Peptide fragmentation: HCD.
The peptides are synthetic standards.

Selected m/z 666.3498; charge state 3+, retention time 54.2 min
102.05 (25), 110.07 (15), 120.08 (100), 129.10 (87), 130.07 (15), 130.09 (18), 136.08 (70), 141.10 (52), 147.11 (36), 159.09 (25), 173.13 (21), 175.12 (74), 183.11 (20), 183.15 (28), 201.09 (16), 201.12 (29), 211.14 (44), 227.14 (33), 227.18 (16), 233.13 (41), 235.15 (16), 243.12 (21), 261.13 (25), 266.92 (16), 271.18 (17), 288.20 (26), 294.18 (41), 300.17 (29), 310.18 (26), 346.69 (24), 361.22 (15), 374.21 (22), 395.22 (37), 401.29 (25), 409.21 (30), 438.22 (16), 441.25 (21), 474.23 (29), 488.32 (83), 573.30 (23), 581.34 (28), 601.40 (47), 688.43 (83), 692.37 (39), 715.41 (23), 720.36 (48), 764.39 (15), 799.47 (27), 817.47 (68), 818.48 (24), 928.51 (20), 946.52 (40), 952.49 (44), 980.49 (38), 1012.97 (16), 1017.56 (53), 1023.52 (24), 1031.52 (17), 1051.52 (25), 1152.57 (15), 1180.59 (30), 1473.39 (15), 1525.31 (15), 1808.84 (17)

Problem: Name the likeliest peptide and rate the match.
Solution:
1. MWRVFPYAEESLSLLR | secure

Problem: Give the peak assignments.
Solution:
175.12 → y1
288.20 → y2
401.29 → y3
488.32 → y4
601.40 → y5
688.43 → y6
817.47 → y7
946.52 → y8
1017.56 → y9
474.23 → b3
573.30 → b4
720.36 → b5
409.21 → b6^2+
980.49 → b7
1051.52 → b8
271.18 → y2-NH3
799.47 → y7-H2O
928.51 → y8-H2O
692.37 → a5
952.49 → a7
1023.52 → a8
173.13 → int. SL-CO
183.11 → int. SL-H2O
201.09 → int. AE
201.12 → int. SL
227.18 → int. LL
233.13 → int. PY-CO
261.13 → int. PY
102.05 → Imm-E
120.08 → Imm-F
136.08 → Imm-Y
159.09 → Imm-W

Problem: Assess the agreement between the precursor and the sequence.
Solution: A theoretical m/z of 666.3486 puts the error at +1.8 ppm.

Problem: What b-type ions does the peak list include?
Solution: b3, b4, b5, b6, b7 and b8.

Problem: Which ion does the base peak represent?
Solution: m/z 120.08 represents Imm-F, namely the immonium ion of phenylalanine.

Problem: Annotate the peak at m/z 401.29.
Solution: The peak at m/z 401.29 is the ion y3, which here means the last 3 residues (LLR), charge 1+.